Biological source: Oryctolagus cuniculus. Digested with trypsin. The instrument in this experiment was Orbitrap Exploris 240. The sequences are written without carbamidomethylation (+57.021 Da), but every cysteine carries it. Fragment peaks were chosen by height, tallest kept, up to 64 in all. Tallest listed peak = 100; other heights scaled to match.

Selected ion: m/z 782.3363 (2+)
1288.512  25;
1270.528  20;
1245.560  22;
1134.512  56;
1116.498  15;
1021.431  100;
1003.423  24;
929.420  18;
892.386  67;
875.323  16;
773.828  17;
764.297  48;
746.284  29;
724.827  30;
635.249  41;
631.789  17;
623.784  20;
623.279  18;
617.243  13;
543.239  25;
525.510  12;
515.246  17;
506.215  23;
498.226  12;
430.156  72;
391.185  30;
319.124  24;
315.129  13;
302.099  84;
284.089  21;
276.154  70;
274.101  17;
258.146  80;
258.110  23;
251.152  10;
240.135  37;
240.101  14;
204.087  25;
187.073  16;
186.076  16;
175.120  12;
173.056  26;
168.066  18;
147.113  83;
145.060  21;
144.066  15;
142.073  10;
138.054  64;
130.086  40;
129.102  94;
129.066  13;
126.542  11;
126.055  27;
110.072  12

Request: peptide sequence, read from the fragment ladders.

Precursor (2+) at m/z 782.3363: neutral mass 1562.658 Da.

For the y series, read from the C-terminus and start from water plus a proton (19.018):
y1 147.113: +128.095 = K
y2 276.154: +129.041 = E
y3 391.185: +115.031 = D
y4 506.215: +115.030 = D
y5 635.249: +129.034 = E
y6 764.297: +129.048 = E
y7 892.386: +128.089 = K
y8 1021.431: +129.045 = E
y9 1134.512: +113.081 = L/I
How far from the last y ion to MH+? 429.15 = an unresolved gap

b-ion ladder, read starting at the N-terminus, from a single proton (1.007):
b2 173.056: +172.049 = a gap (could be D + G, in either order)
b3 302.099: +129.043 = E
b4 430.156: +128.057 = Q
b5 543.239: +113.083 = L/I
b? 929.420: +386.181 = an unresolved gap
b? 1288.512: +359.092 = an unresolved gap
Whole peptide (MH+, less water) minus the last b ion: 257.14 = a gap (could be E + K, or R + T, in either order)

Reading, N- to C-terminus: [gap 172.049]EQLEKEEDDEK (unresolved stretches are given as masses). Mass does not tell L from I, so L stands for either.

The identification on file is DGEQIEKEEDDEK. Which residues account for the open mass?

172.049: DG, 172.048 by calculation
Calculated mass 1562.658 Da; observed 1562.658 Da.

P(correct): 99%
Ions assigned: 1021.43: y8+, 129.10: y1-H2O+, 302.10: b3+, 147.11: y1+, 258.15: y2-H2O+, 430.16: b4+, 276.15: y2+, 892.39: y7+, 1134.51: y9+, 764.30: y6+, 635.25: y5+, 130.09: y1-NH3+, 391.19: y3+, 724.83: y12++, 746.28: y6-H2O+, 173.06: b2+, 543.24: b5+, 1288.51: b11+, 1003.42: y8-H2O+, 258.11: internal-EQ, 506.22: y4+, 1245.56: y10-NH3+, 145.06: a2+, 284.09: b3-H2O+, 623.78: y10-NH3++ isotope, 1270.53: b11-H2O+, 929.42: b8+, 623.28: y10-NH3++, 631.79: y10++, 274.10: a3+, 773.83: prec-NH3++, 515.25: a5+, 187.07: internal-GE, 1116.50: y9-H2O+, 617.24: y5-H2O+, 315.13: internal-GEQ